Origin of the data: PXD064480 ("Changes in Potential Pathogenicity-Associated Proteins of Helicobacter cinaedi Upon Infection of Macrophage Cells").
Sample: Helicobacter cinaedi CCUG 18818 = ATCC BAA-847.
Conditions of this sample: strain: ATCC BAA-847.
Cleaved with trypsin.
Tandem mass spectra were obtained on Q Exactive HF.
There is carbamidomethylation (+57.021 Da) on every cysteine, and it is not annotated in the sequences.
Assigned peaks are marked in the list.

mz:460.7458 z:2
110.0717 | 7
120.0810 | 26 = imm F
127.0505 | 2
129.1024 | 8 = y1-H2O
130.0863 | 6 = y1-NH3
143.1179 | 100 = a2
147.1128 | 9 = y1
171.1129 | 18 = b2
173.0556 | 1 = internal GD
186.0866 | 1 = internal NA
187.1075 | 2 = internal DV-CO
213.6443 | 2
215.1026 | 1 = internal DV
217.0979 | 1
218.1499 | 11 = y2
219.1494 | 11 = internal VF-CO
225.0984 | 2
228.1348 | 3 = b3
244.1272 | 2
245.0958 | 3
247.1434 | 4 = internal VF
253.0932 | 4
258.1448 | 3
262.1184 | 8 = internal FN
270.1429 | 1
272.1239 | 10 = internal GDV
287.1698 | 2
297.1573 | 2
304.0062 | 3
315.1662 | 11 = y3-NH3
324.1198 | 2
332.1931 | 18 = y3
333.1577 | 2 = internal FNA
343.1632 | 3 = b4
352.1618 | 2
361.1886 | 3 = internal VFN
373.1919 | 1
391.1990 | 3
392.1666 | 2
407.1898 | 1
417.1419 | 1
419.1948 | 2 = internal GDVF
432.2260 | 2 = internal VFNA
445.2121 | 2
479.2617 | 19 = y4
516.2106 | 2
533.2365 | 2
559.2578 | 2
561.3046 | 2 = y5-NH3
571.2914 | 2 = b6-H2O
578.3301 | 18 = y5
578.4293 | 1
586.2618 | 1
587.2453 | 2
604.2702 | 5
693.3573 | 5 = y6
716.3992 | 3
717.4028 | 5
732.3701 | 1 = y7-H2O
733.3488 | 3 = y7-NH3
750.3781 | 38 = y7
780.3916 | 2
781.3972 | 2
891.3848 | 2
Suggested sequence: GLGDVFNAK (firm)
Modified residues: none
Explained intensity: 82%
Backbone bonds with an ion: 7 of 8
Precursor neutral mass: 919.477 Da